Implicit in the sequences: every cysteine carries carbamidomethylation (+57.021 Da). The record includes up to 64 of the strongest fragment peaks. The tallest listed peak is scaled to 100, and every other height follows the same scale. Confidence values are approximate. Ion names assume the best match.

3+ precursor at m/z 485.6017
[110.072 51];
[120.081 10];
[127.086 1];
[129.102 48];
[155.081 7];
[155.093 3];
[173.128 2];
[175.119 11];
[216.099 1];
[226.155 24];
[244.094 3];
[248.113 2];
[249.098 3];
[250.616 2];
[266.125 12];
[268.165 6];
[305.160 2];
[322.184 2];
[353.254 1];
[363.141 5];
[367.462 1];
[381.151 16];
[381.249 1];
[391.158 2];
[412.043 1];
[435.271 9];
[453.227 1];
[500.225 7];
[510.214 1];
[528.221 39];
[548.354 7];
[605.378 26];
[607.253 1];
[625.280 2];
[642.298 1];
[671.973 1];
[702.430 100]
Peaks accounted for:
y1+	175.119
y2+	322.184
y3+	435.271
y4+	548.354
y5+	605.378
y6+	702.430
b2+	266.125
b3+	381.151
b4+	528.221
b5+	625.280
y2-NH3+	305.160
b2-H2O+	248.113
b2-NH3+	249.098
b3-H2O+	363.141
b4-H2O+	510.214
a4+	500.225
int PG-CO	127.086
int PG	155.081
int QD-CO	216.099
int PK	226.155
int QD	244.094
int PGI	268.165
int PGIL	381.249
int QDF	391.158
imm H	110.072
imm F	120.081
Sequence: HQDFPKPGILFR
Confidence: 99%
Lower-ranked matches: n/a
Mods: none
Elemental formula: C69H103N19O16
Calculated mass: 1453.7830 Da
Cleavages seen: 10 of 11
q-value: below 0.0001
Protein: Adenine phosphoribosyltransferase (apt, A0A060HL96)
Location: 32-43
Protein's organism: Nitrososphaera viennensis
Order not shown by the fragments: H1-Q2

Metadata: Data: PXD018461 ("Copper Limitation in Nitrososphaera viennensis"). Sample origin: Nitrososphaera viennensis EN76. The peptides come from proteins digested with trypsin. The instrument was Q Exactive Plus. These are deconvoluted peaks, so an ion of higher charge, the precursor included, can appear at its 1+ m/z.